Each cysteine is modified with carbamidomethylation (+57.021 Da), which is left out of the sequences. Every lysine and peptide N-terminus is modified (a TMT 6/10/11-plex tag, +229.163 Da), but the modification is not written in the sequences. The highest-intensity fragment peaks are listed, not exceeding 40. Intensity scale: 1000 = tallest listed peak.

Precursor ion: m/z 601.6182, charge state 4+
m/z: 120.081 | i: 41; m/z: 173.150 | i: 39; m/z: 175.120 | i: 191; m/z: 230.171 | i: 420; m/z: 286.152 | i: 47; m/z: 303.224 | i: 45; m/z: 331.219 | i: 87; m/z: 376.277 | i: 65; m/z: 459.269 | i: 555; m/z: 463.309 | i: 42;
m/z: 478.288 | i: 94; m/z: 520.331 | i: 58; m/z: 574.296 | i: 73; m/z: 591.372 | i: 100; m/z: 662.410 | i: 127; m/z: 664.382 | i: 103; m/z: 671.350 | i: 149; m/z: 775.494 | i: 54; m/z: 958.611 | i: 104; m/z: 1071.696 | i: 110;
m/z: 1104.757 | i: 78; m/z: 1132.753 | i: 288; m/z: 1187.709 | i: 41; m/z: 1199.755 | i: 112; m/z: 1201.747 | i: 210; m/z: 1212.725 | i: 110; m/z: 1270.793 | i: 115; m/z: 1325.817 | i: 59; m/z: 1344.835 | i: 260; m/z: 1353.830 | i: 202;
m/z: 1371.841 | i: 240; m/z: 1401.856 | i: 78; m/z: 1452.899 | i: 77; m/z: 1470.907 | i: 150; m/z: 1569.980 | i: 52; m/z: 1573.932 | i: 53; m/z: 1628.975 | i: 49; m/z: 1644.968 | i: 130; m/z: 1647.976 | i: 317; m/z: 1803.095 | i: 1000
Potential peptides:
1. SQGKVLQATVVAVGSGSK, 99%
Mods: only the fixed ones | Chemical formula: C97[13C]12H190N25[15N]3O31 | Theoretical neutral mass: 2402.4465 Da | Precursor mass error: -1.2 ppm | Share of listed intensity explained: 32% | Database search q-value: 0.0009 | Protein: 10 kDa heat shock protein, mitochondrial (HSPE1, P61604) | Order not shown by the fragments: S1-V5, A12-V13, G14-S15
Ion assignments: intact tag 230.171, y1 376.277, y2 463.309, y3 520.331, b7-H2O^2 591.372, y5 664.382, b5 958.611, b6 1071.696, b7 1199.755, b8 1270.793, b9-H2O 1353.830, b9 1371.841, b10-H2O 1452.899, b10 1470.907, b11 1569.980

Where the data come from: Sample origin: Homo sapiens. Recorded for this sample: strain: iPSC line with NKX2-1 GFP and SFTPC tdTomato reporters; material: iPSC-derived alveolar epithelial type 2 cells; genotype: doxycycline-inducible KRAS G12D in AAVS1; extract: whole proteome; tmt mix: doxycycline vs vehicle. The sample was digested using trypsin. Instrument used: Q Exactive HF-X. The software merged each recognised isotope cluster into one peak at charge 1.